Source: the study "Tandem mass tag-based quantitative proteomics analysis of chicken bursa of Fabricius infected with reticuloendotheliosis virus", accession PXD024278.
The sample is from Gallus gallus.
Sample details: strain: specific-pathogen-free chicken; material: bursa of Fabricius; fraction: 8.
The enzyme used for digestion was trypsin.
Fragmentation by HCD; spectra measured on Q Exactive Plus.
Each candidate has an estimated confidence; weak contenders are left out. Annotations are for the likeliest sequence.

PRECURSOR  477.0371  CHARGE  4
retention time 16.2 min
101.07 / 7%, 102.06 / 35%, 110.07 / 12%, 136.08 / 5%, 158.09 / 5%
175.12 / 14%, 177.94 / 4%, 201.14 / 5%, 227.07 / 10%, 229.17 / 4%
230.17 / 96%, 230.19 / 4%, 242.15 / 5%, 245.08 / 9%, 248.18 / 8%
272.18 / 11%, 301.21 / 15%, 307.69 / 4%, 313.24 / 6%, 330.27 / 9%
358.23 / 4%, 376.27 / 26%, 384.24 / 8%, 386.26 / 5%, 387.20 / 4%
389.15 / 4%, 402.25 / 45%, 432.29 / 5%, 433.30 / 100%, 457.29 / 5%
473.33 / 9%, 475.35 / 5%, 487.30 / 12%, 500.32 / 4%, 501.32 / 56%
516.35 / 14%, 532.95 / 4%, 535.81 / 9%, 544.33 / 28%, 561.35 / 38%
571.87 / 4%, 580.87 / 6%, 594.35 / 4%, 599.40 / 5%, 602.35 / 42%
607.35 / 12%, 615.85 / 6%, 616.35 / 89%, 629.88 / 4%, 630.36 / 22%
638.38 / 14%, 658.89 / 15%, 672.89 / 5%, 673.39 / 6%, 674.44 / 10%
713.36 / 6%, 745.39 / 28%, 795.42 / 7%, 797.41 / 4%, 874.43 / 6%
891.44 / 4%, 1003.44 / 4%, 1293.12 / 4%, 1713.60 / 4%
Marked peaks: Q immonium (101.07), E immonium (102.06), int(ED-H2O) (227.07), cleaved tag (230.17), int(LQ) (242.15), int(ED) (245.08), b1 (301.21), y1 (376.27), b2-H2O (384.24), b2 (402.25), y2 (433.30), a3 (473.33), int(EK[TMT6plex]) (487.30), b3 (501.32), y5++ (516.35), y3-NH3 (544.33), y3 (561.35), y6-H2O++ (571.87), y6++ (580.87), int(K[TMT6plex]LQ) (599.40), b7-H2O++ (607.35), b7++ (616.35), y7-NH3++ (629.88), b4 (630.36), y7++ (638.38), b8++ (672.89), b8++ isotope (673.39), y4 (674.44), b5 (745.39), b6 (874.43)
Sequence: [TMT6plex]-ATVEDEK[TMT6plex]LQGK[TMT6plex]
Confidence: confident
Error: +0.3 ppm
Explained intensity: 75%
Bonds covered: 10 of 10
From protein: Heat shock protein family A (Hsp70) member 8 (HSPA8, A0A8V1A5Y2)
Protein positions: 549-559
Species: Gallus gallus
Neutral mass: 1904.119 Da
Order not shown by the fragments: none